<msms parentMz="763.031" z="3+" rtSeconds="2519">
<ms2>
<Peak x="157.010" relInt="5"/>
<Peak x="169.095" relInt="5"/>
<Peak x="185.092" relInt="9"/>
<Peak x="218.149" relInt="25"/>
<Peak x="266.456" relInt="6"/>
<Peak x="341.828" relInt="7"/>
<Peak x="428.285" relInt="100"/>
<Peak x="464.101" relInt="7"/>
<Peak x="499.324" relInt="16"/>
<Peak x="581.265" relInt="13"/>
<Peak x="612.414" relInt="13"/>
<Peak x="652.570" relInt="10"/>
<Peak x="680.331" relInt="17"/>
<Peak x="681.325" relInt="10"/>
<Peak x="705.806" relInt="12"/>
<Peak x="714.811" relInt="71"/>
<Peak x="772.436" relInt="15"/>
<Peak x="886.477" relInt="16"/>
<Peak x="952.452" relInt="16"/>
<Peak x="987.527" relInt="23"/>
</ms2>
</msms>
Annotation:
218.15	y2
428.29	y4
499.32	y5
612.41	y6
772.44	y7
886.48	y8
987.53	y9
581.27	b5
680.33	b6
952.45	b9
169.10	AP internal
Suggested sequence: ADSH[Carbamidomethyl]IVSNASC[Carbamidomethyl]TTNC[Carbamidomethyl]LAPLAK, very low; else [Carbamidomethyl]-ADSHIVSNASC[Carbamidomethyl]TTNC[Carbamidomethyl]LAPLAK, very low; else AD[Carbamidomethyl]SHIVSNASC[Carbamidomethyl]TTNC[Carbamidomethyl]LAPLAK, very low
The site of the modification is ambiguous.
Measured neutral mass: 2286.071 Da

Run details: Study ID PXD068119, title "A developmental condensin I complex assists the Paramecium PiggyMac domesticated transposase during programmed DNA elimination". The sample under study is from Paramecium tetraurelia. The sample was digested using trypsin. Spectra from timsTOF Pro 2.